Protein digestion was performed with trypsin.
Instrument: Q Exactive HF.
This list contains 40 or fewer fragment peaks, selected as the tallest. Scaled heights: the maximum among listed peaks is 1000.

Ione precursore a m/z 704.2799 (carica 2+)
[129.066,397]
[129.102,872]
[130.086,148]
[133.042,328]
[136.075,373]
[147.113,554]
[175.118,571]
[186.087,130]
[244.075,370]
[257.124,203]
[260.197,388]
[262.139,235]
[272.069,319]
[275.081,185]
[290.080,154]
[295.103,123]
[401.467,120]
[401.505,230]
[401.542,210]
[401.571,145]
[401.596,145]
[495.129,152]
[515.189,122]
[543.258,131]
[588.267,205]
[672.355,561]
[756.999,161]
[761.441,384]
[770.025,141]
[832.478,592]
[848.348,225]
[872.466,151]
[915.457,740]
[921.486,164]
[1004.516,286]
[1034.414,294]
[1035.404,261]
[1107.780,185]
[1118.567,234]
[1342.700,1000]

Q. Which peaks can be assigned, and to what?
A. {"147.113": "y1", "262.139": "y2", "588.267": "y4", "848.348": "y6", "1034.414": "y8", "129.102": "y1-H2O", "130.086": "y1-NH3", "133.042": "immonium C(cam)", "136.075": "immonium Y"}

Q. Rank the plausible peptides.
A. VNC[Carbamidomethyl]GEMEYYDK - 0.99

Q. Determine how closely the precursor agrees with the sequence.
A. The computed m/z is 704.2814; the error is therefore -2.1 ppm.

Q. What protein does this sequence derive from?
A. Eukaryotic translation initiation factor 3 subunit D (A0A5K4F2J9), residues 235 to 245.

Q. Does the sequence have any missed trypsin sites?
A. No missed cleavages.